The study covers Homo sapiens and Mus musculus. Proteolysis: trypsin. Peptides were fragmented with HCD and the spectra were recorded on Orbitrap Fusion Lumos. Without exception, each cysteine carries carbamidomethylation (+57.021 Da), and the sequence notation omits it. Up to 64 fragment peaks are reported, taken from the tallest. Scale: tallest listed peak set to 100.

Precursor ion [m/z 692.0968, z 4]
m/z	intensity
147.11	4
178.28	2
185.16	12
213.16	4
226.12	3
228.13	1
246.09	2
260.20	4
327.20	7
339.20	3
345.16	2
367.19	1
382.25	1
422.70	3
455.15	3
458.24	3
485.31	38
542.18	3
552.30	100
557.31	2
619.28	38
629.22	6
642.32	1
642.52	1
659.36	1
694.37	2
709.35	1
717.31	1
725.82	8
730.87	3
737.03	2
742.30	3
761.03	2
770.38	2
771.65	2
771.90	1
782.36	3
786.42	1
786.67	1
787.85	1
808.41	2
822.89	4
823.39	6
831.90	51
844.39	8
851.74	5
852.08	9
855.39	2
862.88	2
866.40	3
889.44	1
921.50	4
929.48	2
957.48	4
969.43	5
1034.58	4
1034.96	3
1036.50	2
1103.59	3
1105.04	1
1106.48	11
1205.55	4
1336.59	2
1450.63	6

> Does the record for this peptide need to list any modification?
Modifications to report: none.

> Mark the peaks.
147.11 -> y1 +K, 260.20 -> y2 +I, 485.31 -> y4 +PQ, 1103.59 -> y9, 552.30 -> y9++, 866.40 -> y15++, 1036.50 -> y18++ +NLL, 1105.04 -> y19++ +H, 737.03 -> y19+++, 851.74 -> y22+++ +NMV, 889.44 -> y23+++ +I, 213.16 -> b2 +VI, 327.20 -> b3 +N, 458.24 -> b4 +M, 557.31 -> b5 +V, 694.37 -> b6 +H, 808.41 -> b7 +N, 921.50 -> b8 +L, 1034.58 -> b9 +L, 730.87 -> b13++, 831.90 -> b15++ +SD, 761.03 -> b20+++, 823.39 -> b15-NH3++, 185.16 -> a2, 226.12 -> int PQ, 228.13 -> int IN, 246.09 -> int NM, 339.20 -> int PQI, 345.16 -> int NMV, 455.15 -> int HDSD, 619.28 -> int PRYSD, 852.08 -> y22+++ iso1

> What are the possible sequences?
VINMVHNLLSSHDSDPRYSDPQIK (confidence 99%)

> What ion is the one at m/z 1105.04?
m/z 1105.04 corresponds to y19++, i.e. the last 19 residues (HNLLSSHDSDPRYSDPQIK), charge 2+.

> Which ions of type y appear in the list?
y1, y2, y4, y9, y15, y18, y19, y22 and y23.

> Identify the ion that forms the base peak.
Identity of m/z 552.30: y9++ - the last 9 residues (PRYSDPQIK), charge 2+.